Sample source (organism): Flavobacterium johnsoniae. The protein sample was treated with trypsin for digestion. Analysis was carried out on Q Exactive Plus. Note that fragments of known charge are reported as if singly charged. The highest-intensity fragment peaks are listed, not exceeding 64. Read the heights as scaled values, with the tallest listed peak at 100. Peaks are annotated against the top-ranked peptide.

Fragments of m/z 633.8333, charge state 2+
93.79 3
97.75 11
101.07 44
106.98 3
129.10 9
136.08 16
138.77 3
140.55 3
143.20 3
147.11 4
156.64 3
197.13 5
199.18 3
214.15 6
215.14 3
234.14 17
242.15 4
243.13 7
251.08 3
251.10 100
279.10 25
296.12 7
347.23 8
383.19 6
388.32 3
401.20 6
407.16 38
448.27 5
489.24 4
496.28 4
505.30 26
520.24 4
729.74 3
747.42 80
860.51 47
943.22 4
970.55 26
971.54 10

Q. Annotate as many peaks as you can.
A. [(147.11, "y1"), (234.14, "y2"), (347.23, "y3"), (448.27, "y4"), (505.30, "y5"), (747.42, "y7"), (860.51, "y8"), (279.10, "b2"), (407.16, "b3"), (520.24, "b4"), (129.10, "y1-H2O"), (970.55, "y9-H2O"), (971.54, "y9-NH3"), (251.10, "a2"), (197.13, "TI-H2O internal"), (214.15, "QI-CO internal"), (215.14, "TI internal"), (242.15, "QI internal"), (243.13, "IE internal"), (401.20, "IEGT internal"), (101.07, "Imm-Q"), (136.08, "Imm-Y")]

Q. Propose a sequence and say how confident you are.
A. DYQIIEGTISK (99%)

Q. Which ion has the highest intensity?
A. m/z 251.10 is identified as a2, representing the first 2 residues (DY), charge 1+, minus CO.

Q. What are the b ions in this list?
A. b2, b3 and b4.